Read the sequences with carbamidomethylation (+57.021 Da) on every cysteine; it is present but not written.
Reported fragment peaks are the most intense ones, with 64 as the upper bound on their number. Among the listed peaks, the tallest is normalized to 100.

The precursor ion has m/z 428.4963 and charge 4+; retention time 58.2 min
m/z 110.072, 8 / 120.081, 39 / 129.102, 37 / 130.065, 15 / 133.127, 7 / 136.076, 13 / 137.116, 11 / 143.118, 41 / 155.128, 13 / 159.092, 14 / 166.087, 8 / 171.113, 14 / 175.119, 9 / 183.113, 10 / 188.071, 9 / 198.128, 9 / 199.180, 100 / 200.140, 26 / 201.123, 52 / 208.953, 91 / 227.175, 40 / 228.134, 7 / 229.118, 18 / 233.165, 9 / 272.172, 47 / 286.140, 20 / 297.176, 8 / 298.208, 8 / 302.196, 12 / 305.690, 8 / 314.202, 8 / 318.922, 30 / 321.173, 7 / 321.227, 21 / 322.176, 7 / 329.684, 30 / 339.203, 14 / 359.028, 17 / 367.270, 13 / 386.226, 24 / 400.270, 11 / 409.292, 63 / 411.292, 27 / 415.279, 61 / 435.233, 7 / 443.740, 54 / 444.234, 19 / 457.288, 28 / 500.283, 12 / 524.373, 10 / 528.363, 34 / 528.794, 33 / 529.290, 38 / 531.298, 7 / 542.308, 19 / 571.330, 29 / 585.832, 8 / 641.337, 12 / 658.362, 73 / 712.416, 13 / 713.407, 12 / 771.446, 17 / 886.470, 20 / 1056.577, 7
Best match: NLKWIGLDLSNGKPR
Confidence: very strong, 99%
Modified residues: none
Formula: C77H127N23O21
Bonds covered: 12 of 14
Stretches of unproven order: N1-L2, K3-W4
Labelled peaks: 175.119 = y(1) | 272.172 = y(2) | 400.270 = y(3) | 457.288 = y(4) | 571.330 = y(5) | 658.362 = y(6) | 329.684 = y(6)²⁺ | 771.446 = y(7) | 386.226 = y(7)²⁺ | 886.470 = y(8) | 443.740 = y(8)²⁺ | 500.283 = y(9)²⁺ | 1056.577 = y(10) | 528.794 = y(10)²⁺ | 228.134 = b(2) | 542.308 = b(4) | 712.416 = b(6) | 641.337 = y(6)-NH3 | 321.173 = y(6)-NH3²⁺ | 339.203 = b(3)-NH3 | 200.140 = a(2) | 286.140 = GLD internal | 159.092 = imm(W) | 529.290 = y(10)²⁺ 13C

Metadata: The sample was obtained from Homo sapiens. Recorded for this sample: extract: whole proteome; method: triplex SILAC (light/medium/heavy), basic reversed-phase fractionation, Q Exactive; silac mix: light DMSO, medium lenalidomide 1 uM, heavy lenalidomide 10 uM; fraction: 02. enzyme=trypsin. Which fragmentation method? HCD.